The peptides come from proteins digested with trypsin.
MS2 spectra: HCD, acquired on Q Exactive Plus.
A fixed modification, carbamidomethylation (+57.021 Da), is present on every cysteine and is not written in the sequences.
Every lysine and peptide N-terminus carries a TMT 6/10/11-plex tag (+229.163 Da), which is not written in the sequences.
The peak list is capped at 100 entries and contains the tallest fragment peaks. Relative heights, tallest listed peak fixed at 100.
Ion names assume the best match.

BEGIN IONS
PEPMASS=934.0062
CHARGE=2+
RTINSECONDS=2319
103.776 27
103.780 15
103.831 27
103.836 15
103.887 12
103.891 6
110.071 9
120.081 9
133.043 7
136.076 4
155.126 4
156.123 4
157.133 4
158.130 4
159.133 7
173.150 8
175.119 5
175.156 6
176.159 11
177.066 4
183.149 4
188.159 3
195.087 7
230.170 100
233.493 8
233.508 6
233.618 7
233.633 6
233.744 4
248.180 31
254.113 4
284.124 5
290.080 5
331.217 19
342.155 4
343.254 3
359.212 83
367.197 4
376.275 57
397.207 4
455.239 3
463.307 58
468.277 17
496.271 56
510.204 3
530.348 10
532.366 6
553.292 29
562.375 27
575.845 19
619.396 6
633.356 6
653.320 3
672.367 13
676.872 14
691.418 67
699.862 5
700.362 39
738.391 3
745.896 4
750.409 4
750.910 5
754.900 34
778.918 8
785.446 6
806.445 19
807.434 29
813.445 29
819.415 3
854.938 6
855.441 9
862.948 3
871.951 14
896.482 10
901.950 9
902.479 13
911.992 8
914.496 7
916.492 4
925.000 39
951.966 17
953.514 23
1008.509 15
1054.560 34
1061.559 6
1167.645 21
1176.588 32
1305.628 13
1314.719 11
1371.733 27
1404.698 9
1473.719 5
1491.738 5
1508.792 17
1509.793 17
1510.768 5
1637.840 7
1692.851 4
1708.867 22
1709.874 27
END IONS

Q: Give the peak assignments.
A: [(376.275, "y1"), (463.307, "y2"), (562.375, "y3"), (691.418, "y4"), (806.445, "y5"), (953.514, "y6"), (1054.560, "y7"), (1167.645, "y8"), (1314.719, "y9"), (1371.733, "y10"), (1508.792, "y11"), (754.900, "y11(2+)"), (359.212, "b1"), (496.271, "b2"), (553.292, "b3"), (700.362, "b4"), (813.445, "b5"), (914.496, "b6"), (1061.559, "b7"), (1176.588, "b8"), (1305.628, "b9"), (653.320, "b9(2+)"), (1404.698, "b10"), (1491.738, "b11"), (745.896, "y11-H2O(2+)"), (896.482, "b6-H2O"), (1473.719, "b11-H2O"), (331.217, "a1"), (468.277, "a2"), (672.367, "a4"), (785.446, "a5"), (925.000, "parent-H2O(2+)"), (195.087, "internal HG"), (342.155, "internal HGF"), (455.239, "internal HGFL"), (110.071, "Imm-H"), (120.081, "Imm-F"), (230.170, "whole tag"), (1509.793, "y11+i")]

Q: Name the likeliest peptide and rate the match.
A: EHGFLTFDEVSK, probability 99%

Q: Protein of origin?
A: RNA polymerase sigma factor SigA (sigA, A0A6P1ZME2), residues 20 to 31.

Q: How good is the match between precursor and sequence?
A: Using the theoretical m/z of 934.0037, one obtains an error of +2.6 ppm.

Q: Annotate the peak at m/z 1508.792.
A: Assignment for m/z 1508.792: y11, i.e. the last 11 residues (HGFLTFDEVSK), charge 1+.

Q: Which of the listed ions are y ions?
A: y1, y2, y3, y4, y5, y6, y7, y8, y9, y10 and y11.